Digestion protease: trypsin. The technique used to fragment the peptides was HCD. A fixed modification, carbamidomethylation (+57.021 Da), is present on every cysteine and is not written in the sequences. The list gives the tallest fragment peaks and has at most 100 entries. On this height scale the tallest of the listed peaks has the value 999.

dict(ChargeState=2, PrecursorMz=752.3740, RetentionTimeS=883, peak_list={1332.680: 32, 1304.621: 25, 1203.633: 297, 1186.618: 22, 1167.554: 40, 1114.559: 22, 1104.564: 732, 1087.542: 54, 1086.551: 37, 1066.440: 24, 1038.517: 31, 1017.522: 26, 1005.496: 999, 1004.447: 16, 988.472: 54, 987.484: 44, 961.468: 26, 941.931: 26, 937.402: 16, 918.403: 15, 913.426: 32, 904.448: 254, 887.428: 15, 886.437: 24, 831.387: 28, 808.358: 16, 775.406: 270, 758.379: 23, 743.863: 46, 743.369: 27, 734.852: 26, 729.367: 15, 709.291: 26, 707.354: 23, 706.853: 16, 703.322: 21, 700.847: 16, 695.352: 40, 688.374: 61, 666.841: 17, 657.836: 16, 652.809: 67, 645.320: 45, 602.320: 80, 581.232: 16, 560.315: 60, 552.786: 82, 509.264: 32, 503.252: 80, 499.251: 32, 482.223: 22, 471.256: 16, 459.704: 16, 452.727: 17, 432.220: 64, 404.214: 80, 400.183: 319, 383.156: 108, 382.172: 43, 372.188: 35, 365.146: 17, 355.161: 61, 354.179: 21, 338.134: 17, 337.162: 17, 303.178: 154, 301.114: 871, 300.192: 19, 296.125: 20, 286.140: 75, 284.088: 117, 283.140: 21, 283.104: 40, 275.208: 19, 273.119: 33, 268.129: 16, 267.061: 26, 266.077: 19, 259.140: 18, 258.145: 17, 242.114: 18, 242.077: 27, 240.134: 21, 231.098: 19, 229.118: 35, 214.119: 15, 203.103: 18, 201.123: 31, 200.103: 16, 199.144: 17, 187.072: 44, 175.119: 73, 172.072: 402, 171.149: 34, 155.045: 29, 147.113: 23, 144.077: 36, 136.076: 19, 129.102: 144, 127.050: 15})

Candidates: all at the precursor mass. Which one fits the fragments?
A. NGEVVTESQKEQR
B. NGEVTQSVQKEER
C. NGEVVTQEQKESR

Candidate A, NGEVVTESQKEQR. b and y ions that find a matching peak: 21 for A, 11 for B and 16 for C.

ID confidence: 0.99
Ions assigned: 144.08 -> a2, 155.05 -> b2-NH3, 171.15 -> internal-VV-CO, 172.07 -> b2, 175.12 -> y1, 187.07 -> internal-GE, 199.14 -> internal-VV, 201.12 -> internal-VT, 203.10 -> internal-TE-CO, 229.12 -> internal-EV, 231.10 -> internal-TE, 240.13 -> internal-KE-H2O, 258.15 -> internal-KE, 268.13 -> internal-GEV-H2O, 273.12 -> a3, 283.10 -> b3-H2O, 284.09 -> b3-NH3, 286.14 -> internal-GEV, 300.19 -> internal-VVT, 301.11 -> b3, 303.18 -> y2, 372.19 -> a4, 382.17 -> b4-H2O, 383.16 -> b4-NH3, 400.18 -> b4, 432.22 -> y3, 452.73 -> y7²⁺, 471.26 -> a5, 482.22 -> b5-NH3, 499.25 -> b5, 503.25 -> y8²⁺, 552.79 -> y9²⁺, 560.32 -> y4, 602.32 -> y10²⁺, 657.84 -> y11-H2O²⁺, 666.84 -> y11²⁺, 688.37 -> y5, 695.35 -> y12²⁺, 743.37 -> p-H2O²⁺, 743.86 -> p-NH3²⁺, 758.38 -> y6-NH3, 775.41 -> y6, 886.44 -> y7-H2O, 887.43 -> y7-NH3, 904.45 -> y7, 987.48 -> y8-H2O, 988.47 -> y8-NH3, 1005.50 -> y8, 1086.55 -> y9-H2O, 1087.54 -> y9-NH3, 1104.56 -> y9, 1203.63 -> y10, 1332.68 -> y11